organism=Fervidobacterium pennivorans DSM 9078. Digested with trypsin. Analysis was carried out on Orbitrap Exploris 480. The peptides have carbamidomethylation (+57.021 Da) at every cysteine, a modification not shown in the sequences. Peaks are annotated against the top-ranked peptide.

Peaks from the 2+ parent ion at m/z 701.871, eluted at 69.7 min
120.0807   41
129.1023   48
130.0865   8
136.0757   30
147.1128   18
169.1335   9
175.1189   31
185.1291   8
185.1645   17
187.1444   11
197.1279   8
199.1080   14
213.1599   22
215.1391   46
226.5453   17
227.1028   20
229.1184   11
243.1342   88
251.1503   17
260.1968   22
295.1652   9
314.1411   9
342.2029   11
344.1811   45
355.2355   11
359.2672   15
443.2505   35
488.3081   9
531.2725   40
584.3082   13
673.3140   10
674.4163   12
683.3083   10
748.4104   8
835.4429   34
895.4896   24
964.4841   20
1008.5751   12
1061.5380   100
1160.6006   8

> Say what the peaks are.
120.0807	Imm-F
169.1335	internal VP-CO
175.1189	y1+
185.1291	internal AI
197.1279	internal VP
199.1080	internal PE-CO
215.1391	a2+
227.1028	internal PE
229.1184	internal EV
243.1342	b2+
342.2029	b3+
531.2725	y9++
748.4104	y6+
835.4429	y7+
964.4841	y8+
1061.5380	y9+
1160.6006	y10+

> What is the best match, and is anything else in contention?
LEVPESFQNAIR
Confidence in the match: near certain

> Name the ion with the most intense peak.
The identity of the m/z 1061.5380 peak is y9+: the last 9 residues (PESFQNAIR), charge 1+.

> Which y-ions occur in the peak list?
y1, y6, y7, y8, y9 and y10.

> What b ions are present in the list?
b2 and b3.